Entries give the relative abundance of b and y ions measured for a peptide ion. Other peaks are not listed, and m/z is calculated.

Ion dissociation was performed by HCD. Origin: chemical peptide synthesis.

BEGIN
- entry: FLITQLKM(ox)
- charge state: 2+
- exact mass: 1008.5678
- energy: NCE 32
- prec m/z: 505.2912
Mass	relative abundance	annotation
166.053	170	y1
261.160	990	b2
294.148	600	y2
318.673	30	y5^2
374.244	50	b3
375.215	50	y6^2
407.232	360	y3
475.292	40	b4
535.291	210	y4
636.339	1000	y5
749.423	980	y6
862.507	140	y7
END

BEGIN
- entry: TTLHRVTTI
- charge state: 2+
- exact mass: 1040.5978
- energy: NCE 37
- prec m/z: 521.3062
Mass	relative abundance	annotation
132.102	160	y1
203.103	460	b2
233.150	230	y2
295.187	40	y5^2
305.177	110	b5^2
316.187	20	b3
334.197	20	y3
354.711	160	b6^2
363.716	420	y6^2
405.235	110	b7^2
420.259	150	y7^2
433.266	20	y4
453.246	40	b4
455.759	40	b8^2
470.782	60	y8^2
589.367	400	y5
609.347	140	b5
708.415	130	b6
726.426	1000	y6
809.463	50	b7
839.510	600	y7
910.510	20	b8
940.557	70	y8
END

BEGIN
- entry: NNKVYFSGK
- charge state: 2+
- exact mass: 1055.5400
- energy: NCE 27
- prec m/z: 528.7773
Mass	relative abundance	annotation
147.113	91	y1
204.134	182	y2
229.093	318	b2
291.166	273	y3
357.188	136	b3
414.734	136	y7^2
438.235	318	y4
456.257	273	b4
471.756	455	y8^2
601.298	773	y5
619.320	91	b5
700.366	1000	y6
766.388	45	b6
828.461	500	y7
END

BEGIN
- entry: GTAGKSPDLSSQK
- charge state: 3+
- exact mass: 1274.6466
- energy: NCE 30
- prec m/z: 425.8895
Mass	relative abundance	annotation
147.113	170	y1
159.076	440	b2
275.171	90	y2
362.203	250	y3
387.703	140	y7^2
415.230	10	b5
431.219	90	y8^2
449.235	590	y4
495.267	130	y9^2
501.249	10	b11^2
502.262	80	b6
523.777	290	y10^2
559.296	550	y11^2
562.320	410	y5
677.346	170	y6
714.342	140	b8
774.399	1000	y7
861.431	790	y8
989.526	20	y9
END

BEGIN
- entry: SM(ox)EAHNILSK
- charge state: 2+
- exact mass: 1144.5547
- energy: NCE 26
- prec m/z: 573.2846
Mass	relative abundance	annotation
147.113	380	y1
234.145	1000	y2
235.075	520	b2
343.632	20	b6^2
347.229	360	y3
356.211	30	y6^2
364.117	330	b3
391.730	50	y7^2
400.174	80	b7^2
435.154	190	b4
456.251	210	y8^2
456.716	30	b8^2
460.313	90	y4
500.232	60	b9^2
529.769	280	y9^2
572.213	200	b5
574.356	350	y5
686.256	130	b6
711.415	540	y6
782.452	430	y7
799.340	410	b7
911.495	730	y8
912.424	540	b8
999.456	210	b9
END

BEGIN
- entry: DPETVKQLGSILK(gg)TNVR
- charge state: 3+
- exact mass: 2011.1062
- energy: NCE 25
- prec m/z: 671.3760
Mass	relative abundance	annotation
175.119	138	y1
213.087	80	b2
274.187	46	y2
342.130	138	b3
366.212	161	y5^2
388.230	126	y3
422.754	586	y6^2
443.177	92	b4
456.245	23	b8^2
479.296	138	y7^2
484.756	69	b9^2
489.278	678	y4
522.812	80	y8^2
528.272	184	b10^2
542.246	69	b5
551.322	103	y9^2
584.814	126	b11^2
607.864	34	y10^2
641.356	103	b12^2
670.341	46	b6
731.416	1000	y5
735.941	264	y12^2
762.425	218	b13^2
785.475	207	y13^2
798.399	103	b7
812.949	46	b14^2
835.999	345	y14^2
844.500	828	y6
869.970	23	b15^2
900.521	230	y15^2
911.483	138	b8
919.505	69	b16^2
957.584	126	y7
968.505	103	b9
1055.537	345	b10
1101.637	138	y9
1168.621	241	b11
1281.705	80	b12
END

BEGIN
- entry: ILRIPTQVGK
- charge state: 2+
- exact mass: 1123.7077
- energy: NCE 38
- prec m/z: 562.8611
Mass	relative abundance	annotation
147.113	560	y1
204.134	870	y2
227.175	80	b2
297.210	70	b5^2
303.203	280	y3
347.734	70	b6^2
383.277	350	b3
411.763	80	b7^2
461.298	10	b8^2
496.361	240	b4
506.319	20	y9^2
532.309	50	y5
593.413	20	b5
629.362	130	y6
694.461	390	b6
742.446	50	y7
822.520	1000	b7
898.547	80	y8
921.588	170	b8
978.609	160	b9
1011.631	60	y9
END